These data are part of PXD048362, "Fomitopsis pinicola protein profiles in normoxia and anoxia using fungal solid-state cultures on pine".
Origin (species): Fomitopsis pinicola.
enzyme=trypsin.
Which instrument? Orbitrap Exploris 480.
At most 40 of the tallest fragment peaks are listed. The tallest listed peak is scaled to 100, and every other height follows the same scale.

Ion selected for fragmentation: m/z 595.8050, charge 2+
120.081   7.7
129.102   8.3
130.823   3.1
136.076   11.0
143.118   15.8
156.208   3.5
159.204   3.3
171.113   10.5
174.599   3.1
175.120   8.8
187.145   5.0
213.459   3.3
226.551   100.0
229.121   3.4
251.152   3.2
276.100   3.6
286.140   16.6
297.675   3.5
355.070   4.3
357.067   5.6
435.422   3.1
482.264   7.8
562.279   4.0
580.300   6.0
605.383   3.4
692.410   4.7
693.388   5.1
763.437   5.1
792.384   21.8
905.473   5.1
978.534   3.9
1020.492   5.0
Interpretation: GLDLPDYEIR
How sure: 0.99
Lower-ranked matches: -
Modified residues: none | Molecular formula: C53H83N13O18 | Monoisotopic mass: 1189.5979 Da | Mass error: -2.1 ppm | Matched intensity: 34% | Protein: MMS19 nucleotide excision repair protein (FOMPIDRAFT_1142982, S8EEL9) | Position in protein: 926-935
Labelled peaks: [(792.38, "y6+"), (286.14, "b3+"), (143.12, "a2+"), (136.08, "immonium Y"), (171.11, "b2+"), (175.12, "y1+"), (580.30, "y4+"), (905.47, "y7+"), (1020.49, "y8+")]